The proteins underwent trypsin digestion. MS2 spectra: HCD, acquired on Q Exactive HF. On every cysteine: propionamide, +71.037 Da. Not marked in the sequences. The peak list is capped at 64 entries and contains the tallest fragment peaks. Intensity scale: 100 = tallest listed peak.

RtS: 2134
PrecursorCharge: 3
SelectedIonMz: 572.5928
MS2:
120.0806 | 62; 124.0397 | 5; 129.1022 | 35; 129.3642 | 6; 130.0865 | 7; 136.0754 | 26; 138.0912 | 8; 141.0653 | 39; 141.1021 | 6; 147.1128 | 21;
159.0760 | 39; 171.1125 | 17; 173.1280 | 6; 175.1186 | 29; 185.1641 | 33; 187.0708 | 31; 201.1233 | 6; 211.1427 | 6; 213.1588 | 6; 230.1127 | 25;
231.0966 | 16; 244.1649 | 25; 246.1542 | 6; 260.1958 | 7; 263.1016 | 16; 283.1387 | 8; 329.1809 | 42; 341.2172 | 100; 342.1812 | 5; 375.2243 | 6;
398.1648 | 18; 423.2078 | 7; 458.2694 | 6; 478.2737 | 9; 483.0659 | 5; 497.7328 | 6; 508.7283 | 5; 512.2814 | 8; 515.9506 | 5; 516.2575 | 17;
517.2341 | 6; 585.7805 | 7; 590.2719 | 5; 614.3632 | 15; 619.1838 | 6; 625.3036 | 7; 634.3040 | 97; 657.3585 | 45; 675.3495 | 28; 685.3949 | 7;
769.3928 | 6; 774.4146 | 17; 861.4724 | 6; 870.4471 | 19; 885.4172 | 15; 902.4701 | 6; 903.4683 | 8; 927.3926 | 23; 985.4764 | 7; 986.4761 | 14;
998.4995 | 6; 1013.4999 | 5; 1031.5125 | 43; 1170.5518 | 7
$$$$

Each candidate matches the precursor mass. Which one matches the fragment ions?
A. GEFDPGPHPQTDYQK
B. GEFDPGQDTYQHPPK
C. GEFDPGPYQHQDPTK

The answer is B, GEFDPGQDTYQHPPK. b and y ion matches: 6 for A, 12 for B and 5 for C.

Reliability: 99%
Peak labels:
- 341.22: y3
- 634.30: y11(2+)
- 120.08: imm(F)
- 159.08: a2
- 129.10: y1-H2O
- 187.07: b2
- 136.08: imm(Y)
- 244.16: y2
- 147.11: y1
- 870.45: y7
- 398.16: int(DPGQ)
- 171.11: y3(2+)
- 263.10: int(FD)
- 478.27: y4
- 283.14: int(PGQ)
- 1170.55: y10
- 130.09: y1-NH3
- 625.30: y11-H2O(2+)
- 585.78: y10(2+)
- 985.48: y8
- 769.39: y6